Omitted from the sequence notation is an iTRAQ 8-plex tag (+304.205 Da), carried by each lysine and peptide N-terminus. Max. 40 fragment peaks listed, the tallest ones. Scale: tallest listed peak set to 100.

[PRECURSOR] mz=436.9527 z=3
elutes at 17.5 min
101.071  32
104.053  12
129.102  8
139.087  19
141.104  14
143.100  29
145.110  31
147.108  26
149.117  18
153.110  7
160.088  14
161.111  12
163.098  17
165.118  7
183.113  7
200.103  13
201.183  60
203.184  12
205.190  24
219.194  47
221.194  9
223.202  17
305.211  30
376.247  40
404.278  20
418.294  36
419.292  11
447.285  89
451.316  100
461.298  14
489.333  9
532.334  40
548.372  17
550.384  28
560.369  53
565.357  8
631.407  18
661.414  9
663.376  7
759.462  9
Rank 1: AALAQVK
Probability: 99%
Other possibilities: none in contention
Mods: only the fixed ones; Elemental formula: C45[13C]14H105N15[15N]2O15; Monoisotopic mass: 1307.8386 Da; Bond coverage: 6 of 6; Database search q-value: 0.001; Protein match: Ubiquinol-cytochrome c reductase core protein 2b (A0A3Q1GZ43); Position in protein: 348-354; Species: Acanthochromis polyacanthus; Observed mass: 1307.836 Da; Order not shown by the fragments: none
Ions assigned:
* 101.07 = Imm-Q
* 305.21 = cleaved tag
* 376.25 = b1
* 419.29 = a2
* 447.29 = b2
* 451.32 = y1
* 550.38 = y2
* 560.37 = b3
* 631.41 = b4
* 661.41 = y3-NH3
* 759.46 = b5

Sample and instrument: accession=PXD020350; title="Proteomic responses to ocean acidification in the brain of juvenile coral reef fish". Taxon: Acanthochromis polyacanthus. Sample conditions: material: whole brain; time: juvenile, 5 weeks old; extract: protein, tryptic peptides, SCX fractionated; mixed channels: control and elevated CO2 (short-term, long-term, inter-generational) for sensitive and tolerant parental phenotypes. Digestion was done with trypsin. Data were collected on Q Exactive HF.